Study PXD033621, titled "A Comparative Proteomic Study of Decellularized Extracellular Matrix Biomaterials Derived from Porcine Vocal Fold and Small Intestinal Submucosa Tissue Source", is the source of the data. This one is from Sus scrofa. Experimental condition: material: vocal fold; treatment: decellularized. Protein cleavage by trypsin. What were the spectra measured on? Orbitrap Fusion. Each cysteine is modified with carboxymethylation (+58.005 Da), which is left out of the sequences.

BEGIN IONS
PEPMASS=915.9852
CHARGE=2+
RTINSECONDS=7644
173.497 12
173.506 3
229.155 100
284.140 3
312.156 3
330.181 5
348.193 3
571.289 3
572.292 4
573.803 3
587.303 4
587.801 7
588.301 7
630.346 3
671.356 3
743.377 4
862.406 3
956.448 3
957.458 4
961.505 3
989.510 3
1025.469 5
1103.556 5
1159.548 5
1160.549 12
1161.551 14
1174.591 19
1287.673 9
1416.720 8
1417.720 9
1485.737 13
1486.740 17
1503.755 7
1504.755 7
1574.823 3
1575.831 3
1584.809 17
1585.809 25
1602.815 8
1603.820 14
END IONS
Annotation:
y2: 229.16
b3: 348.19
b8: 989.51
b9: 1103.56
b10: 1174.59
b10^2: 587.80
b11: 1287.67
b12: 1416.72
b13: 1503.76
b14: 1602.82
y9-H2O: 961.51
b3-H2O: 330.18
b13-H2O: 1485.74
b13-NH3: 1486.74
b13-H2O^2: 743.38
b14-H2O: 1584.81
b14-NH3: 1585.81
a14: 1574.82
b10^2+i: 588.30
b12+i: 1417.72
b13+i: 1504.76
a14+i: 1575.83
b14+i: 1603.82
Best match: LSFLYLDHNALESVPL 0.99
Modifications: none
Intensity explained: 77%
Bond coverage: 8 of 15
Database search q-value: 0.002
From protein: Mimecan (OGN, A0A8D0X3E2)
Taxon: Sus scrofa
Observed mass: 1829.956 Da
Peptide ends: one end was not made by the enzyme